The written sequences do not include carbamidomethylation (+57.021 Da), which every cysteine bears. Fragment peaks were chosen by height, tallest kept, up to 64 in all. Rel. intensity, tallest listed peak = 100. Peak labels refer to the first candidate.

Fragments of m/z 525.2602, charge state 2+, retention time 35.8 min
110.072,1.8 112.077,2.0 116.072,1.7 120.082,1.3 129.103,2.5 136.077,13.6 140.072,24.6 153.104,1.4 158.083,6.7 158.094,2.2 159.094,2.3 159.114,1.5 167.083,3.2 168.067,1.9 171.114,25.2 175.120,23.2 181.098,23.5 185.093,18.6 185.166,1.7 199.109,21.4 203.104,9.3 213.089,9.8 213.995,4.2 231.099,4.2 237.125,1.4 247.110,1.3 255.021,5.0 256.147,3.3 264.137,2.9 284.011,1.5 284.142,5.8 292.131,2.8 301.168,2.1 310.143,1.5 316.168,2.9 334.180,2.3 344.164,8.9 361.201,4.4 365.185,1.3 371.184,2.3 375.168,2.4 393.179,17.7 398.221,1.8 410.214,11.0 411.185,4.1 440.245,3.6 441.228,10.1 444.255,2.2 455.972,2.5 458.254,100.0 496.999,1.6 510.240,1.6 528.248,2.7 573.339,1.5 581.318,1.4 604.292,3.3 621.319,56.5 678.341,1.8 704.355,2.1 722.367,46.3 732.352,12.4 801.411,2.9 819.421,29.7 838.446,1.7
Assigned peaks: 175.120 is y1 +R | 361.201 is y2 +W | 458.254 is y3 +P | 621.319 is y4 +Y | 722.367 is y5 +T | 819.421 is y6 +P | 410.214 is y6++ | 231.099 is b2 +ET | 158.094 is y1-NH3 | 440.245 is y3-H2O | 441.228 is y3-NH3 | 604.292 is y4-NH3 | 704.355 is y5-H2O | 801.411 is y6-H2O | 213.089 is b2-H2O | 310.143 is b3-H2O | 203.104 is a2 | 171.114 is internal TP-CO | 181.098 is internal TP-H2O | 199.109 is internal TP | 256.147 is internal PW-CO | 284.142 is internal PW | 136.077 is imm(Y) | 159.094 is imm(W)
Best candidate: ETPTYPWR
Estimated probability: 0.99
Modified residues: none
Molecular formula: C49H68N12O14
Theoretical neutral mass: 1048.4978 Da
Mass error: +7.7 ppm
Share of listed intensity explained: 72%
Protein: Tumor necrosis factor receptor superfamily member 6B (TNFRSF6B, O95407)
Residues: 32-39
Species: Homo sapiens
Measured neutral mass: 1048.506 Da

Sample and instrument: The analysed material came from Homo sapiens. Fragmentation: HCD.